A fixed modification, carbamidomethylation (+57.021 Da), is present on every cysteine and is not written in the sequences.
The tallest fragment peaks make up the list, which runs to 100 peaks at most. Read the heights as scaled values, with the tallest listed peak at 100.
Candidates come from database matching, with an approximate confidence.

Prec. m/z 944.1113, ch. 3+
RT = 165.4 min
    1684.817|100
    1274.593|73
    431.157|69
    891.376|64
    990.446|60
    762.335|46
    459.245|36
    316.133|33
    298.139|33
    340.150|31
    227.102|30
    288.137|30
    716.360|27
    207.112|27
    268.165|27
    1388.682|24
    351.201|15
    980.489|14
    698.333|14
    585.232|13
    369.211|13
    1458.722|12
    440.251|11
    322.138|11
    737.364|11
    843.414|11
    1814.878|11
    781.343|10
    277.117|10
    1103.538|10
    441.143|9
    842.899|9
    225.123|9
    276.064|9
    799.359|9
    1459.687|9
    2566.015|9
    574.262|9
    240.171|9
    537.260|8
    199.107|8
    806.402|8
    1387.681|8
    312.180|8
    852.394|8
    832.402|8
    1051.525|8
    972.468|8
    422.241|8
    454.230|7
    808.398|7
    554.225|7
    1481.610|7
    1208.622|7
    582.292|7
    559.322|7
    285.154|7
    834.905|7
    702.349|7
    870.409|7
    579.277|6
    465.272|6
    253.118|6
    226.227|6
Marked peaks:
199.107	int EP-CO
227.102	int EP
268.165	int PGL
276.064	int CD
277.117	int FE
285.154	int LGN
288.137	a2
298.139	int PEA
312.180	y2
316.133	b2
369.211	int PGLT
431.157	b3
440.251	int PGLTA
459.245	y3
574.262	y4
582.292	int PEALGN
585.232	b5
762.335	y6
781.343	b7-H2O
799.359	b7
842.899	y15²⁺
852.394	b8-H2O
870.409	b8
891.376	y7
972.468	y17-NH3²⁺
990.446	y8
1103.538	y9
1274.593	y11
1387.681	y12
1458.722	y13
1684.817	y15
ID: [Acetyl]-ICDPGLTAFEPEALGNLVEGMDFHR - 0.90
Source protein: Calcium/calmodulin-dependent protein kinase type II subunit delta (Camk2d, Q6PHZ2); Organism: Mus musculus; Neutral mass: 2829.312 Da; Stretches of unproven order: I1-C2, P4-G5, L6-T7, F9-E10, P11-E12, G15-N16, G20-M21, H24-R25

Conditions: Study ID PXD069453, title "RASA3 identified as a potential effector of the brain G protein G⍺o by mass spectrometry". Organism(s): Mus musculus. Conditions of this sample: material: whole brain lysate immunoprecipitate; treatment: anti-Gαo IP, GDP; dose: 100 µM nucleotide; extract: gel plug in-gel tryptic digest. Proteolysis: trypsin. Instrument used: Q Exactive Plus. Fragmentation used: HCD.